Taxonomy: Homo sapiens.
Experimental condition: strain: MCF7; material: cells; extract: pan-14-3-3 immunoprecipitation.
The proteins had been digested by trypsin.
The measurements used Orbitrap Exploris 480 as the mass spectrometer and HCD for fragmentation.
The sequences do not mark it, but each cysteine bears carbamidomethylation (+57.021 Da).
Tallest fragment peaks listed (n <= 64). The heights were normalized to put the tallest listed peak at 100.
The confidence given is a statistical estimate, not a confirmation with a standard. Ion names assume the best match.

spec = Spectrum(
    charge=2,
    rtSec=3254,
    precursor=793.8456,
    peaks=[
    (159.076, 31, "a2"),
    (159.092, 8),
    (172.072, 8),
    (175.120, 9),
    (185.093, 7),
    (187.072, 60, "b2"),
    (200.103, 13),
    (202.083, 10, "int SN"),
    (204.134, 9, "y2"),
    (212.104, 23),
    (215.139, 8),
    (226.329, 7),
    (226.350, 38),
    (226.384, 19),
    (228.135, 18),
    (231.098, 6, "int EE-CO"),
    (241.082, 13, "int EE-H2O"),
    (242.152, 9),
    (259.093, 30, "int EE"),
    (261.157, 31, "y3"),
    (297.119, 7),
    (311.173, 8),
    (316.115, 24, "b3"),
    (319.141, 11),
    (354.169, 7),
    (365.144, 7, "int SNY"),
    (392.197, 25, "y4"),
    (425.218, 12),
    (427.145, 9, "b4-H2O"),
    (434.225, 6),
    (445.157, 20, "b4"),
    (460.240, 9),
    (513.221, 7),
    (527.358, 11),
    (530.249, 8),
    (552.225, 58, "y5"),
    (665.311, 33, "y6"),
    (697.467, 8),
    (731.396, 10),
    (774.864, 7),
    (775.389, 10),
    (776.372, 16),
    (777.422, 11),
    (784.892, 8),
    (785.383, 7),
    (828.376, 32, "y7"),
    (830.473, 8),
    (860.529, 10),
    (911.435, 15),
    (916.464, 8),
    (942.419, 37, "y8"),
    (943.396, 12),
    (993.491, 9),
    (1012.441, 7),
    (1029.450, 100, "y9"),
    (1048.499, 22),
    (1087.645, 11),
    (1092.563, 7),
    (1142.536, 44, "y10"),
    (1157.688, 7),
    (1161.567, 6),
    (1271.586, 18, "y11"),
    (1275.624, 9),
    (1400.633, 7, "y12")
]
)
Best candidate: GEEELSNYICMGGK
Chance of being right: 99%
Close rivals: none
Modified residues: only the fixed ones
Calculated monoisotopic mass: 1585.6752 Da
Share of listed intensity explained: 57%
Bond coverage: 11 of 13
Organism: Homo sapiens